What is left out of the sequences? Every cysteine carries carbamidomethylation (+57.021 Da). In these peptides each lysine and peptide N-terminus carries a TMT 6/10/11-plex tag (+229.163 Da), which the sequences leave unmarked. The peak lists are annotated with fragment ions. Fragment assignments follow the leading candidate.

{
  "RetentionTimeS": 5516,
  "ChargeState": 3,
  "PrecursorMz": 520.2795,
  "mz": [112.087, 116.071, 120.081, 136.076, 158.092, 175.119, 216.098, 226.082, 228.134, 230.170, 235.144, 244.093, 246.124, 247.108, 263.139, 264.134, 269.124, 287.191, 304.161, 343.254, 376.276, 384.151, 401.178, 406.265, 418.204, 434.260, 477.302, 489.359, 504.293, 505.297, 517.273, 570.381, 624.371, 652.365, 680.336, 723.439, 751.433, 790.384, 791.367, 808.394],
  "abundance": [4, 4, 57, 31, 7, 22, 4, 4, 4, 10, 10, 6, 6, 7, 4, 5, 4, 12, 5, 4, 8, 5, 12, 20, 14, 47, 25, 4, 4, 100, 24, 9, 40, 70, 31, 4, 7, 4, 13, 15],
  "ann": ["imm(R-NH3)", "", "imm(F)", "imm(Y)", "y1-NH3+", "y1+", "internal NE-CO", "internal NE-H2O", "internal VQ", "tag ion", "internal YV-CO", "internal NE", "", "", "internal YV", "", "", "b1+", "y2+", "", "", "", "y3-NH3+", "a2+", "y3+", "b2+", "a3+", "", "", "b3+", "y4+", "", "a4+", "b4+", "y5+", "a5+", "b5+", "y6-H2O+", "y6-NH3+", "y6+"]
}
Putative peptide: GFAFVQYVNER (99%)
Modified residues: only the fixed ones
Precursor mass error: +1.5 ppm
Share of listed intensity explained: 91%
Bonds covered: 10 of 10
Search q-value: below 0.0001
From protein: Heterogeneous nuclear ribonucleoproteins C1/C2 (HNRNPC, P07910)
Stretches of unproven order: none

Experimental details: The origin of the sample is Homo sapiens. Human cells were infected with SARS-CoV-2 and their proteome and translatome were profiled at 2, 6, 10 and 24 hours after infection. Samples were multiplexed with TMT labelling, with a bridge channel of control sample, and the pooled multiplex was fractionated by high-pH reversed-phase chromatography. Sample details: run type: fraction series; material: cells; fraction: 6. The protein sample was treated with trypsin for digestion. Acquisition: HCD on Q Exactive HF.